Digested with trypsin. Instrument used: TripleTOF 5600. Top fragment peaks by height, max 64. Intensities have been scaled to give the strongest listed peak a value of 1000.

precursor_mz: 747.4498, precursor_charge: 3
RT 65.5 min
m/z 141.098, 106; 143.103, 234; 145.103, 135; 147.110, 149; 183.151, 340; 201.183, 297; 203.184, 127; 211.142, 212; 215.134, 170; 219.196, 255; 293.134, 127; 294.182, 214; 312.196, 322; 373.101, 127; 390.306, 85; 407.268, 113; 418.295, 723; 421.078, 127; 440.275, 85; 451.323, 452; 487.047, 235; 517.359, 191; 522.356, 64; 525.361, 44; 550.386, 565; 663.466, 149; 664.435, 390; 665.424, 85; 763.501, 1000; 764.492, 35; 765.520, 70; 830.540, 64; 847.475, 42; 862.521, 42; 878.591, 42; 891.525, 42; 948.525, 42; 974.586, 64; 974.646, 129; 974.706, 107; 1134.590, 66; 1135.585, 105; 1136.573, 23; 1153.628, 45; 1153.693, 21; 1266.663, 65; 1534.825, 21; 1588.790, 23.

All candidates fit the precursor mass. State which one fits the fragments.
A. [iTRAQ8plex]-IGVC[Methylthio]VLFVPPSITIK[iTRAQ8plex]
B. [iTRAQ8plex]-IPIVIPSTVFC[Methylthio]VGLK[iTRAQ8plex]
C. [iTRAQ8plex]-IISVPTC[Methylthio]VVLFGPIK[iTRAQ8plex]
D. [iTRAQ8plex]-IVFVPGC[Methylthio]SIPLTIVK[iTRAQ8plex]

D, [iTRAQ8plex]-IVFVPGC[Methylthio]SIPLTIVK[iTRAQ8plex].

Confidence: 99%
Fragment ions: {"int(IP-28)": 183.151, "int(IP)": 211.142, "a1": 390.306, "b1": 418.295, "y1": 451.323, "b2": 517.359, "y2": 550.386, "y3": 663.466, "b3": 664.435, "b4": 763.501, "y6": 974.646, "b8-18": 1135.585, "b8": 1153.628}